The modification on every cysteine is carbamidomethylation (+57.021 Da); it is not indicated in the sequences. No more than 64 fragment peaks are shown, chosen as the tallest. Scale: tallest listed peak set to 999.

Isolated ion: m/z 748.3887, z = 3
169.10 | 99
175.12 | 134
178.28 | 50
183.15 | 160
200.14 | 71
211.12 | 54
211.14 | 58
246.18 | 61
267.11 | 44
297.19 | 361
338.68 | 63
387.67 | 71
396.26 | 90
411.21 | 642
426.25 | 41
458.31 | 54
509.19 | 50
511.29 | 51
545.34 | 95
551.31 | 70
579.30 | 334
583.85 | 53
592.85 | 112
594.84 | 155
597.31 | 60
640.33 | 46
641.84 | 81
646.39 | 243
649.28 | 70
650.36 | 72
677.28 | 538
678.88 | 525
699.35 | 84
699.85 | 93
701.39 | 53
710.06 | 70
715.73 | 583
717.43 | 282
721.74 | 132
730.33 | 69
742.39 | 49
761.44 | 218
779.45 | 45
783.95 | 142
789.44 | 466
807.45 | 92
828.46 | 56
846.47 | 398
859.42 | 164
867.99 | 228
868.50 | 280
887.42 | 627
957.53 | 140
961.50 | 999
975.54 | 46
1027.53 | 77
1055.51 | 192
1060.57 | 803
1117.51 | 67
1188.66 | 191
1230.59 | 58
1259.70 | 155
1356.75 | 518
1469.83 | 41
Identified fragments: 169.10 internal PA | 175.12 y1 | 183.15 internal PL-CO | 200.14 internal AK | 211.12 b2-NH3 | 211.14 internal PL | 297.19 internal PAK | 338.68 b8-H3PO4 2+ | 387.67 b8 2+ | 396.26 internal PAKV | 411.21 b5-H3PO4 | 458.31 y4 | 509.19 b5 | 511.29 internal PAKVD | 545.34 y5 | 579.30 b7-H3PO4 | 592.85 b13-H3PO4 2+ | 594.84 y11 2+ | 640.33 internal PAKVDE | 641.84 b13 2+ | 646.39 y6 | 649.28 a7 | 650.36 b14-H3PO4 2+ | 677.28 b7 | 678.88 y13 2+ | 699.35 b14 2+ | 699.85 b14 2+ isotope | 715.73 precursor-H3PO4 3+ | 717.43 y7 | 742.39 precursor-H2O 3+ | 783.95 y15 2+ | 789.44 b9-H3PO4 | 828.46 y8-H2O | 846.47 y8 | 859.42 a9 | 867.99 y17 2+ | 868.50 y17 2+ isotope | 887.42 b9 | 957.53 b11-H3PO4 | 961.50 y9 | 1055.51 b11 | 1060.57 y10 | 1188.66 y11 | 1259.70 y12 | 1356.75 y13 | 1469.83 y14
Proposed peptide: ARGGS(ph)PAPLPAKVDEATSGLIR, probability 0.99
Modifications: phosphorylation on S5
Molecular formula: C93H160N29O33P
Monoisotopic mass: 2242.1471 Da
Mass error: -1.3 ppm
Measured neutral mass: 2242.144 Da

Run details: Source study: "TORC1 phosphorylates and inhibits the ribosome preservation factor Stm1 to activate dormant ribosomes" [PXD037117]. The study covers Saccharomyces cerevisiae and Homo sapiens. Sample conditions: extract: phosphopeptides (Fe(III)-IMAC enrichment). For these measurements the instrument was Orbitrap Fusion Lumos.